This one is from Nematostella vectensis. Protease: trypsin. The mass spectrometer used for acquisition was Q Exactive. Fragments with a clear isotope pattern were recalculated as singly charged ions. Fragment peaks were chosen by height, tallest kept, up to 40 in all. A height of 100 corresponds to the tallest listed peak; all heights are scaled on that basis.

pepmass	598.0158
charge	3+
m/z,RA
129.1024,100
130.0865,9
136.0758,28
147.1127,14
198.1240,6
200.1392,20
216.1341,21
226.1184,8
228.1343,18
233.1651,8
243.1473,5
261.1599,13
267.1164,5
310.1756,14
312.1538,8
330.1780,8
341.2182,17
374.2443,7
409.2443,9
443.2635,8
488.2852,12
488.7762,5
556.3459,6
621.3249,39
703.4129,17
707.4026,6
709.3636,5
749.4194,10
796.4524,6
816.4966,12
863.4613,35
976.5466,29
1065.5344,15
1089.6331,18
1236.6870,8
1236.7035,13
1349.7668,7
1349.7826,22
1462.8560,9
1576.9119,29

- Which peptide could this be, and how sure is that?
  SKNILFIINKPDVYK, confident, 99%

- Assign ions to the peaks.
  129.1024: y1-H2O | 130.0865: y1-NH3 | 136.0758: imm. Y | 147.1127: y1 | 198.1240: b2-H2O | 200.1392: internal-NI-CO | 216.1341: b2 | 228.1343: internal-NI | 233.1651: internal-LF-CO | 243.1473: internal-KN | 261.1599: internal-LF | 310.1756: y2 | 312.1538: internal-PDV | 330.1780: b3 | 341.2182: internal-NIL | 374.2443: internal-ILF | 409.2443: y3 | 443.2635: b4 | 488.2852: internal-NILF | 488.7762: y8(2+) | 556.3459: b5 | 621.3249: y5 | 703.4129: b6 | 749.4194: y6 | 816.4966: b7 | 863.4613: y7 | 976.5466: y8 | 1089.6331: y9 | 1236.7035: y10 | 1349.7826: y11 | 1462.8560: y12 | 1576.9119: y13

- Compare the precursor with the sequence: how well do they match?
  -2.2 ppm, based on a calculated m/z of 598.0171.

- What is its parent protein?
  NAC-A/B domain-containing protein (NEMVEDRAFT_v1g240229, A7RRQ8), residues 89 to 103.

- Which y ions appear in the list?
  y1, y2, y3, y5, y6, y7, y8, y9, y10, y11, y12 and y13.

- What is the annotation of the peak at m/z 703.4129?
  What appears at m/z 703.4129 is b6, namely the first 6 residues (SKNILF), charge 1+.